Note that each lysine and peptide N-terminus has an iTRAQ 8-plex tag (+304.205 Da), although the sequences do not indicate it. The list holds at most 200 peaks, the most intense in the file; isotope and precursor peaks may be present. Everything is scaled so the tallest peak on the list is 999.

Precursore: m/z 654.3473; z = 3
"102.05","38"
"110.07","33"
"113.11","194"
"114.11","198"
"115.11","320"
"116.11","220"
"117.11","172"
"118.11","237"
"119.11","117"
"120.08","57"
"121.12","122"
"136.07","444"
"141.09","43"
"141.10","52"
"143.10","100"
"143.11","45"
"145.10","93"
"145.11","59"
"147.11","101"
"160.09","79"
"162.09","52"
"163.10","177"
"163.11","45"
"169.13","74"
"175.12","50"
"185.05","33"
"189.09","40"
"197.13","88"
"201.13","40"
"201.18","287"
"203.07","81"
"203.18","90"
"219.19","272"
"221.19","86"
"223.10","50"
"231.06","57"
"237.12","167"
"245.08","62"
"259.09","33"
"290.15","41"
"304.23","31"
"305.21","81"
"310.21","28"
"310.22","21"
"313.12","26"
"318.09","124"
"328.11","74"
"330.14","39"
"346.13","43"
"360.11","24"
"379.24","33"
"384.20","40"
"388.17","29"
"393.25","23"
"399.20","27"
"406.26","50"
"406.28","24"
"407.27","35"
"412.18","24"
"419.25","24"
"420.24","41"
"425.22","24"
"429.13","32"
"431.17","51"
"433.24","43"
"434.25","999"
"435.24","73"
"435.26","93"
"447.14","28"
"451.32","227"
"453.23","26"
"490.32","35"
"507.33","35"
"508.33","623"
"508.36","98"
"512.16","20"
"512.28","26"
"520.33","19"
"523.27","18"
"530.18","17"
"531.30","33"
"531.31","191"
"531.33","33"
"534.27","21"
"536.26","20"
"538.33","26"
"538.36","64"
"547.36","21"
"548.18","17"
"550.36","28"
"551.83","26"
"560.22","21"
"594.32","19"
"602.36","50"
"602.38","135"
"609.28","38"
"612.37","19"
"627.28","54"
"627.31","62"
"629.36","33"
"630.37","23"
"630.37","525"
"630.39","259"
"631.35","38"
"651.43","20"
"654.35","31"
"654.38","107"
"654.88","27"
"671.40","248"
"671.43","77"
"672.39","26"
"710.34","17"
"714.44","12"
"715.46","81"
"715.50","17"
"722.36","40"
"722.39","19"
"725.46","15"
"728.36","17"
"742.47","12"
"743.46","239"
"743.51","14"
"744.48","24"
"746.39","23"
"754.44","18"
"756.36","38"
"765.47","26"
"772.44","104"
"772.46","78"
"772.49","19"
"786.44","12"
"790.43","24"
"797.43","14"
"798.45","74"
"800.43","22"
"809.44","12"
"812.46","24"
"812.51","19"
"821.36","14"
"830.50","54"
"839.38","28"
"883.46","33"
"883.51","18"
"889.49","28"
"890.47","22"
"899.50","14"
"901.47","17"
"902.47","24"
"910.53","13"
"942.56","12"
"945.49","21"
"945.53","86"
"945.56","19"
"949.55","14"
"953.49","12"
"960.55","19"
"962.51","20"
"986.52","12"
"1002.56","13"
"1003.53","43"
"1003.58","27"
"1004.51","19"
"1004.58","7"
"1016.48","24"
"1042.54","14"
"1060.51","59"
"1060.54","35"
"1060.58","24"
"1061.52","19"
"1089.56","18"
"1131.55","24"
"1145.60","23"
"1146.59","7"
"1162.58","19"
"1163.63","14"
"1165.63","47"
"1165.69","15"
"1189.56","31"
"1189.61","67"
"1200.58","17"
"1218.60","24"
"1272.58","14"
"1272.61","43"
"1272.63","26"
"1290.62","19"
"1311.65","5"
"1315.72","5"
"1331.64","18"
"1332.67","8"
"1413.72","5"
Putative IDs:
- EPVISDDETYGK (very strong, 99%)
Modifications: only the fixed ones | Elemental formula: C72[13C]14H137N19[15N]2O30 | Calculated monoisotopic mass: 1960.0251 Da | Matched intensity: 54% | Bonds covered: 11 of 11 | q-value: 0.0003 | Taxon: Thermococcus eurythermalis | Measured neutral mass: 1960.020 Da
Peak labels:
- y(1), 451.32
- y(2), 508.33
- y(3), 671.40
- y(4), 772.46
- y(5), 901.47
- y(7), 1131.55
- y(8), 1218.60
- y(9), 1331.64
- b(1), 434.25
- b(2), 531.31
- b(3), 630.37
- b(4), 743.46
- b(5), 830.50
- b(6), 945.53
- b(7), 1060.54
- b(8), 1189.61
- b(9), 1290.62
- y(4)-H2O, 754.44
- y(8)-H2O, 1200.58
- y(10)-NH3, 1413.72
- b(3)-H2O, 612.37
- b(4)-H2O, 725.46
- b(7)-H2O, 1042.54
- b(9)-H2O, 1272.63
- a(1), 406.26
- a(3), 602.38
- int PV-CO, 169.13
- int PV, 197.13
- int SD, 203.07
- int DD, 231.06
- int DE, 245.08
- int SDD, 318.09
- int DET-H2O, 328.11
- int DET, 346.13
- int ISDD, 431.17
- imm(E), 102.05
- imm(Y), 136.07
- whole tag, 305.21
- tag reporter, 113.11
- tag reporter, 114.11
- tag reporter, 115.11
- tag reporter, 116.11
- tag reporter, 117.11
- tag reporter, 118.11
- tag reporter, 119.11
- tag reporter, 121.12
- b(1) isotope, 435.26

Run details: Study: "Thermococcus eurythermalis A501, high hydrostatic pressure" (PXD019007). Species of origin: Thermococcus eurythermalis. The sample was digested using trypsin. Instrument = TripleTOF 5600.